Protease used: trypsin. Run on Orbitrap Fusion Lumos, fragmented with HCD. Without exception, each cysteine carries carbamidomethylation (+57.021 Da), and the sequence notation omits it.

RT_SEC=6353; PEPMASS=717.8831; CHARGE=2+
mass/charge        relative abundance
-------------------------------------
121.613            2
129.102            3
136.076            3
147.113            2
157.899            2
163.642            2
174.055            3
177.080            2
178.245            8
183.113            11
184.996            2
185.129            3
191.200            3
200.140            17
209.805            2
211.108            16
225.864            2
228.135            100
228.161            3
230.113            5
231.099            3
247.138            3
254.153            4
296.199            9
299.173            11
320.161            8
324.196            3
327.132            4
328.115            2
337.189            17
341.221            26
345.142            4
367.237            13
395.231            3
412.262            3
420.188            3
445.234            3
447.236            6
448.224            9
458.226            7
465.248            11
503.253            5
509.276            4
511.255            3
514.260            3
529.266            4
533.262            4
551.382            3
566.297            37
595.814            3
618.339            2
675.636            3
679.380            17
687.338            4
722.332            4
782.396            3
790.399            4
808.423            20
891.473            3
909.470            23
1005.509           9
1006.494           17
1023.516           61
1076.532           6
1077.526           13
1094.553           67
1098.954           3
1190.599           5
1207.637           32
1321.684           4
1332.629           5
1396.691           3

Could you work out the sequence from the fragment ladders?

The neutral mass of the precursor (m/z 717.8831, 2+) is 1433.752 Da.

Take water plus a proton (19.018) as the start and read the y series from the C-terminus:
y1 147.113: +128.095 = K
y2 337.189: +190.076 = W(+3.99)
y3 465.248: +128.059 = Q
y4 566.297: +101.049 = T
y5 679.380: +113.083 = L/I
y6 808.423: +129.043 = E
y7 909.470: +101.047 = T
y8 1023.516: +114.046 = N
y9 1094.553: +71.037 = A
y10 1207.637: +113.084 = L/I
y11 1321.684: +114.047 = N
Remaining mass between the last y ion and MH+: 113.07 = L/I

The b ions, taken from the N-terminus, build up from a proton (1.007):
b2 228.135: +227.128 = possibly A + R, or L/I + N, or Q + V (order not shown)
b3 341.221: +113.086 = L/I

Assigned peptide LNLANTEITQW(kyn)K, theoretical mass 1433.751 Da. Caveat: nothing in these steps tells L from I.

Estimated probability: 90%
Assignments: y1 (147.113) | y2 (337.189) | y3 (465.248) | y4 (566.297) | y5 (679.380) | y6 (808.423) | y7 (909.470) | y8 (1023.516) | y9 (1094.553) | y10 (1207.637) | y11 (1321.684) | b2 (228.135) | b3 (341.221) | y1-H2O (129.102) | y2-NH3 (320.161) | y3-H2O (447.236) | y3-NH3 (448.224) | y8-H2O (1005.509) | y8-NH3 (1006.494) | y8-H2O++ (503.253) | y9-H2O (1076.532) | y9-NH3 (1077.526) | y10-NH3++ (595.814) | b2-NH3 (211.108) | b3-NH3 (324.196) | b4-NH3 (395.231) | b5-NH3 (509.276) | a2 (200.140) | int(LA) (185.129) | int(TQ) (230.113) | int(TE) (231.099) | int(NLA) (299.173) | int(NTE-H2O) (327.132) | int(NTE) (345.142) | int(TQW(kyn)) (420.188) | int(TEIT) (445.234) | int(NTEI) (458.226)